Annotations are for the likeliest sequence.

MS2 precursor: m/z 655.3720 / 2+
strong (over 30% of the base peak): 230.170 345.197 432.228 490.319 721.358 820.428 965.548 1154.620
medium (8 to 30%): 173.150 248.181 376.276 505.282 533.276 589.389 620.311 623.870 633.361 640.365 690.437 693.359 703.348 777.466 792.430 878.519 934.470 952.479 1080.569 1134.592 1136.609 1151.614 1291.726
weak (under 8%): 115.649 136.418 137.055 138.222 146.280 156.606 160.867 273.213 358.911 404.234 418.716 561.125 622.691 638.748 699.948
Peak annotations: 376.276 [y1], 490.319 [y2], 589.389 [y3], 690.437 [y4], 777.466 [y5], 878.519 [y6], 965.548 [y7], 345.197 [b1], 432.228 [b2], 533.276 [b3], 620.311 [b4], 721.358 [b5], 820.428 [b6], 934.470 [b7], 703.348 [b5-H2O], 404.234 [a2], 505.282 [a3], 693.359 [a5], 792.430 [a6], 230.170 [intact tag]
Possible peptides:
* (+229.16)-DSTSTVNK(+229.16) [confident, 99%]
Elemental formula: C49[13C]8H98N12[15N]2O20; Calculated mass: 1308.7291 Da; Precursor error: +0.3 ppm; Share of listed intensity explained: 63%; Bonds covered: 7 of 7; Protein match: Ubiquitin associated protein 2 (UBAP2, A0A8C0S0H4); Taxon: Canis lupus; Stretches of unproven order: none

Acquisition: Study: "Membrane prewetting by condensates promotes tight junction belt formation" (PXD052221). Sample origin: Canis lupus familiaris. Proteolysis: trypsin. Acquisition was done on Orbitrap Fusion Lumos.